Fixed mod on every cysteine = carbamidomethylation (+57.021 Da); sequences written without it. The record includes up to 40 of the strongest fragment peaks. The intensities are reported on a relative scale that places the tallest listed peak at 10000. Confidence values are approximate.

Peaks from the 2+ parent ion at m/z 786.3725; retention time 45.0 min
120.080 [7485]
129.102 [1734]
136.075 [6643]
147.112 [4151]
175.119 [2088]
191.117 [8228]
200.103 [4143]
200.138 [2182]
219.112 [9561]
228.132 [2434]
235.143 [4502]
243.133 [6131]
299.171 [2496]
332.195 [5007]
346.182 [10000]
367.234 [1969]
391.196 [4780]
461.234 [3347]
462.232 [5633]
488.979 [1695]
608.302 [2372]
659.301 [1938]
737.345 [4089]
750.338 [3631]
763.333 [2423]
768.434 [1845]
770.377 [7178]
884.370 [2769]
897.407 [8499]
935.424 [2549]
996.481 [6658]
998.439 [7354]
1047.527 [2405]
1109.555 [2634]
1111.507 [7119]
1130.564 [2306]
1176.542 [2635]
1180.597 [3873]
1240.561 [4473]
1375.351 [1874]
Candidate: AFLELNM[Oxidation]ENFAEK - very high, 99%
Modified residues: oxidation on M7; Theoretical neutral mass: 1570.7337 Da; Precursor error: -2.1 ppm; Protein: Uncharacterized protein (CELE_F54D10.5, Q9TZ88); Location: 140-152; Protein's organism: Caenorhabditis elegans; Precursor neutral mass: 1570.730 Da; Stretches of unproven order: A1-F2, N9-E12
Explained peaks:
120.08	imm(F)
129.10	y1-H2O
147.11	y1
191.12	a2
219.11	b2
332.20	b3
461.23	b4
608.30	y5
737.35	y6
884.37	y7
998.44	y8
1111.51	y9
1176.54	y10-CH4SO
1240.56	y10

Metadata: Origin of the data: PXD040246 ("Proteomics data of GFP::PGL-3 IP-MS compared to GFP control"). Taxon: Caenorhabditis elegans. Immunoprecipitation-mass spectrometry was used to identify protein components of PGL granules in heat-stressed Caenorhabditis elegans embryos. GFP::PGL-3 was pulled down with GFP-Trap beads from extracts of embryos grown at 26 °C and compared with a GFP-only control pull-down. Sample conditions: material: embryos; treatment: heat stress (26 °C); extract: GFP-Trap immunoprecipitation. Proteins were digested with trypsin. The fragmentation method was HCD, and the measurements were made on Orbitrap Exploris 480.